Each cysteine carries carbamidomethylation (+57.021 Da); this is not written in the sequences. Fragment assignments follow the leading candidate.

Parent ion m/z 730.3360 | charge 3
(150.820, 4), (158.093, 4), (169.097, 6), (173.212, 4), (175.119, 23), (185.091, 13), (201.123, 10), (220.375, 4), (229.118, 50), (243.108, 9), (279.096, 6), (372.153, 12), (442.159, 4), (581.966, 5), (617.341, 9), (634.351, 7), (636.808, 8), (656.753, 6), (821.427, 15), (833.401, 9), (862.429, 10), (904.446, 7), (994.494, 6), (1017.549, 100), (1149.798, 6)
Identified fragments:
175.119,y1
617.341,y5
833.401,y7
904.446,y8
243.108,b2
372.153,b3
158.093,y1-NH3
Plausible peptides: {"NQEIYTQFTCATDTNNIR": "90%"}
Theoretical neutral mass: 2187.9855 Da
Precursor mass error: +0.3 ppm
Protein match: Guanine nucleotide-binding protein alpha-16 subunit (gpa-16, Q9N2V6)
Position in protein: 319-336
Organism: Caenorhabditis elegans
Measured neutral mass: 2187.986 Da
Order not shown by the fragments: N1-Q2, I4-C10, T12-D13, T14-I17

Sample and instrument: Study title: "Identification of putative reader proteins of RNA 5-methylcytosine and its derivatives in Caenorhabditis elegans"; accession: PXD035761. organism=Caenorhabditis elegans. Experimental condition: material: whole worm lysate, RNA bait pulldown; time: gravid adult; medium: NGM plates with E. coli HB101. The digestion used trypsin. These spectra were measured on Q Exactive. Charge deconvolution was applied to those fragments whose charge was readable.